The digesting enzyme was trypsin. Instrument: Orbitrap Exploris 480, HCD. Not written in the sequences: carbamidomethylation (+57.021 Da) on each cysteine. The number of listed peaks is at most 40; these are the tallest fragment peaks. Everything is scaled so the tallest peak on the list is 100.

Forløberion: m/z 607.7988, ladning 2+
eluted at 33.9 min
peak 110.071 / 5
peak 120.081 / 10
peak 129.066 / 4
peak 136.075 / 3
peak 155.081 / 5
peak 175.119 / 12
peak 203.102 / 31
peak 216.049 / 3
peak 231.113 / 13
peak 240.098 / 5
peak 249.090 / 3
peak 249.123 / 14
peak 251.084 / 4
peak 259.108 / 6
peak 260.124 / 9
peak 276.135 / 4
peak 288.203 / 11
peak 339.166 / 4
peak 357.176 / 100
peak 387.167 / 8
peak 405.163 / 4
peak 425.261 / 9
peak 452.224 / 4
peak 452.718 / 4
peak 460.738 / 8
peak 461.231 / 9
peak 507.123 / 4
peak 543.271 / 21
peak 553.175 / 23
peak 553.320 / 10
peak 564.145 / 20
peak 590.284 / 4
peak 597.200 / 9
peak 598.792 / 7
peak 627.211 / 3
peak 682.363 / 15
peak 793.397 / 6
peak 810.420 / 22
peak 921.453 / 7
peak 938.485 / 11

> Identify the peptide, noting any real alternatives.
* EFQQEQHLR [99%]

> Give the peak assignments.
110.07 = imm. H; 120.08 = imm. F; 175.12 = y1; 249.12 = a2; 259.11 = b2-H2O; 276.14 = internal FQ; 288.20 = y2; 387.17 = b3-H2O; 425.26 = y3; 460.74 = y7-H2O 2+; 461.23 = y7-NH3 2+; 553.32 = y4; 598.79 = parent-H2O 2+; 682.36 = y5; 793.40 = y6-NH3; 810.42 = y6; 921.45 = y7-NH3; 938.49 = y7

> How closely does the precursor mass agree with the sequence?
Calc. m/z 607.7993, error -0.8 ppm.

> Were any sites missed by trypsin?
No missed sites.

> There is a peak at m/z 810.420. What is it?
m/z 810.420 = y6; the last 6 residues (QEQHLR), charge 1+.